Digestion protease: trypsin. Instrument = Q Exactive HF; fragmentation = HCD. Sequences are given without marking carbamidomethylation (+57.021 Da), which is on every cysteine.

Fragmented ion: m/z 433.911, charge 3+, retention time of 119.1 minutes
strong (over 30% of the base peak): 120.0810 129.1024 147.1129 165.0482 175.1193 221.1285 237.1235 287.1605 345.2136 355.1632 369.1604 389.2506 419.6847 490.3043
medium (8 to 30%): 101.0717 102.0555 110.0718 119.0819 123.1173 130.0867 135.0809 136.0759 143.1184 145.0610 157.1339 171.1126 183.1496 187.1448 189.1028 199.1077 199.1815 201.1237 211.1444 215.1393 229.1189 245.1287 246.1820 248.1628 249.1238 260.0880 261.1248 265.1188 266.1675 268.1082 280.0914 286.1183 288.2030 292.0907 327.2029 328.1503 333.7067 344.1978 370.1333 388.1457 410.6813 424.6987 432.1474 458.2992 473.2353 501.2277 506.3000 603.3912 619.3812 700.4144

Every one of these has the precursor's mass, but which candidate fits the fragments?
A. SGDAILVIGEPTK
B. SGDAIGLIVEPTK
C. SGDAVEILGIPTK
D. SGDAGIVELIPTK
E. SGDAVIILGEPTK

D
In terms of matched b and y ions, the counts are 5 for A, 7 for B, 6 for C, 9 for D and 5 for E.

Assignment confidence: firm, 99%
Labelled peaks:
Imm-E	102.0555
y1-H2O+	129.1024
y1-NH3+	130.0867
b2+	145.0610
y1+	147.1129
y2+	248.1628
b3+	260.0880
y3-H2O+	327.2029
y3+	345.2136
b5-H2O+	370.1333
b5+	388.1457
y4+	458.2992
a6+	473.2353
b6+	501.2277
y6+	700.4144